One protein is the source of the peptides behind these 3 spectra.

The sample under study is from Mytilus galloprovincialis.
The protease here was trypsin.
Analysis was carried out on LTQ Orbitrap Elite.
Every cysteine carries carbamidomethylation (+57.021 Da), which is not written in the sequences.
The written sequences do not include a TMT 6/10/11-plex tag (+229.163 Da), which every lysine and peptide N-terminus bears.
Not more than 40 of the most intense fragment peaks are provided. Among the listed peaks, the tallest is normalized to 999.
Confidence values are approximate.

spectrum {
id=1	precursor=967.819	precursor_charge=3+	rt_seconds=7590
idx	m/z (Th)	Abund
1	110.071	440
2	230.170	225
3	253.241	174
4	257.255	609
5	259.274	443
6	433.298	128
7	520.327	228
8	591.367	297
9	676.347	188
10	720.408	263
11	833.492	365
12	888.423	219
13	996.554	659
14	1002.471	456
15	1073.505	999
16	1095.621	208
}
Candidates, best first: {"SSNTGPDNAHTGFQYVYIEASGK": "99%"}
Ion assignments: y2 433.298, y3 520.327, y4 591.367, y5 720.408, y6 833.492, y7 996.554, y8 1095.621, b5 676.347, b7 888.423, b8 1002.471, b9 1073.505, imm. H 110.071, whole tag 230.170

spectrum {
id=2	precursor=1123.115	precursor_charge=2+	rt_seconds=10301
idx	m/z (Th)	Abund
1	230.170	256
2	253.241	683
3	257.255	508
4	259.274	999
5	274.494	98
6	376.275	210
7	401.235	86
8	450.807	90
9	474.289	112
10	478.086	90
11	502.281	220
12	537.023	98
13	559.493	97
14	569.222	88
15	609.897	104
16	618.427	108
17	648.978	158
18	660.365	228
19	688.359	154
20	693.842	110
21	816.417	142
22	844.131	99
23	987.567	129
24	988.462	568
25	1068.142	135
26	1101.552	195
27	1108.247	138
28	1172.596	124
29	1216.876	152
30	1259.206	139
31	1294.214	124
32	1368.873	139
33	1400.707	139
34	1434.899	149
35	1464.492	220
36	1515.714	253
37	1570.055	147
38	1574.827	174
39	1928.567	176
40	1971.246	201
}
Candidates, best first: {"GNTWQGDIAIDDIQLK": "99%"}
Ion assignments: y1 376.275, b2 401.235, b3 502.281, b4 688.359, b5 816.417, b7 988.462, b8 1101.552, b9 1172.596, b11 1400.707, b12 1515.714, a3 474.289, a4 660.365, whole tag 230.170

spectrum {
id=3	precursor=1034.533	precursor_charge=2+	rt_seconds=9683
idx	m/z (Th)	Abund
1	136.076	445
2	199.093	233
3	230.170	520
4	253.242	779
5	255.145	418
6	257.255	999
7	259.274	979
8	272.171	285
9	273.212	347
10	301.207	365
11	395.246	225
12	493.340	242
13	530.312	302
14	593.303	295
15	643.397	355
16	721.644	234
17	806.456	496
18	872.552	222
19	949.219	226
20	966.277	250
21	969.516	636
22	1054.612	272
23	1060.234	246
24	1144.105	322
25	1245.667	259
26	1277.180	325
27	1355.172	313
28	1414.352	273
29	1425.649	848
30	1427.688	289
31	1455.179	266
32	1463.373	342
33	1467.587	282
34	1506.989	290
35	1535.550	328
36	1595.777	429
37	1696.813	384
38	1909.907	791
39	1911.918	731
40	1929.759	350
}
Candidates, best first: {"AATGIYYIYTEASYPR": "99%"}
Ion assignments: y2 272.171, y5 593.303, y11 1425.649, y13 1595.777, y14 1696.813, b1 301.207, b4 530.312, b5 643.397, b6 806.456, b7 969.516, b9 1245.667, y2-NH3 255.145, a1 273.212, imm. Y 136.076, whole tag 230.170

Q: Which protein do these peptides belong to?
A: Uncharacterized protein (MGAL_10B032120, A0A8B6CYA5).

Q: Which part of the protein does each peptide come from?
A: SSNTGPDNAHTGFQYVYIEASGK (239-261), GNTWQGDIAIDDIQLK (668-683), AATGIYYIYTEASYPR (733-748).

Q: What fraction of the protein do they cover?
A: Sequence coverage is 6% (55 of 856 residues).